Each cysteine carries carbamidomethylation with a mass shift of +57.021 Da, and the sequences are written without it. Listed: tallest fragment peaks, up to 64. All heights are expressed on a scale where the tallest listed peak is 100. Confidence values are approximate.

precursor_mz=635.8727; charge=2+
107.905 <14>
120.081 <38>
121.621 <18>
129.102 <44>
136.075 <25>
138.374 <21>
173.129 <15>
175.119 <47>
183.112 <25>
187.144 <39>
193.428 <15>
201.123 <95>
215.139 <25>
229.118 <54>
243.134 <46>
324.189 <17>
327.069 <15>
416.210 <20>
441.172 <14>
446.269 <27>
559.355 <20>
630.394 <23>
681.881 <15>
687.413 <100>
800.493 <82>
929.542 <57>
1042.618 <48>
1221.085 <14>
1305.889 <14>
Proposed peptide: EVLELGALASIR (99%)
Modified residues: none; Molecular formula: C56H99N15O18; Theoretical neutral mass: 1269.7293 Da; Precursor error: +1.3 ppm; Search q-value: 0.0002; Protein: PCI domain-containing protein (ASPBRDRAFT_43474, A0A1L9UKM1); Location: 57-68; Observed mass: 1269.731 Da
Ions assigned: 175.12 = y1+; 201.12 = a2+; 215.14 = internal LE-CO; 229.12 = b2+; 243.13 = internal LE; 324.19 = b3-H2O+; 446.27 = y4+; 559.36 = y5+; 630.39 = y6+; 687.41 = y7+; 800.49 = y8+; 929.54 = y9+; 1042.62 = y10+

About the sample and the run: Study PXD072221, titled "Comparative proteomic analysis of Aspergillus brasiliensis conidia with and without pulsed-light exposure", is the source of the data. The sample under study is from Aspergillus brasiliensis CBS 101740. Protein cleavage by trypsin. MS/MS acquired on Q Exactive HF.